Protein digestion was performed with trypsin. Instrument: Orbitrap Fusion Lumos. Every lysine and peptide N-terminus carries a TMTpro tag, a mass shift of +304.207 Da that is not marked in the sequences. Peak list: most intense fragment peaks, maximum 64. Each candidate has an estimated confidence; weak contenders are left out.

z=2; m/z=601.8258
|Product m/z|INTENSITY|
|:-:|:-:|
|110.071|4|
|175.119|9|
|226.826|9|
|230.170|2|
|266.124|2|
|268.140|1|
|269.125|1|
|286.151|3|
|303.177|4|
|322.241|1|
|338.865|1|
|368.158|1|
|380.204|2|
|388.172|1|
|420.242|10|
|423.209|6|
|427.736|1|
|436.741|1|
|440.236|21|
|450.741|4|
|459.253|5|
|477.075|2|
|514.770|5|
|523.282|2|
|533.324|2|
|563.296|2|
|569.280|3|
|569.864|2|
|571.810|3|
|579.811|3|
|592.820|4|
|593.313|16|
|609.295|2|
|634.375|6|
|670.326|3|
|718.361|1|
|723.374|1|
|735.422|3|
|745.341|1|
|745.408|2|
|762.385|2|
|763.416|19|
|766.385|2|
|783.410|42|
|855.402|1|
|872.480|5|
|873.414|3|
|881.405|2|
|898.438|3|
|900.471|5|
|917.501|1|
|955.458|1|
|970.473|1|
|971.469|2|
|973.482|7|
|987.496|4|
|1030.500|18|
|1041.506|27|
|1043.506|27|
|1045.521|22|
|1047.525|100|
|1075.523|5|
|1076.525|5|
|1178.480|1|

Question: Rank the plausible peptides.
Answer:
#1 DLTEHQR, near certain, 99%

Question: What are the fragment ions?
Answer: 110.071 is imm(H), 175.119 is y1, 286.151 is y2-NH3, 303.177 is y2, 368.158 is int(TEH), 420.242 is b1, 423.209 is y3-NH3, 440.236 is y3, 450.741 is b5++, 514.770 is b6++, 533.324 is b2, 569.280 is y4, 592.820 is precursor-H2O++, 593.313 is precursor-NH3++, 634.375 is b3, 670.326 is y5, 735.422 is a4, 745.408 is b4-H2O, 763.416 is b4, 766.385 is y6-NH3, 783.410 is y6, 872.480 is a5, 900.471 is b5

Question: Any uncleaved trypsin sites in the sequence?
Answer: No missed cleavages.

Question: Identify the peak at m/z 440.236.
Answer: Identity of m/z 440.236: y3 - the last 3 residues (HQR), charge 1+.

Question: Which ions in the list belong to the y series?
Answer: y1, y2, y3, y4, y5 and y6.

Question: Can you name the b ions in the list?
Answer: b1, b2, b3, b4, b5 and b6.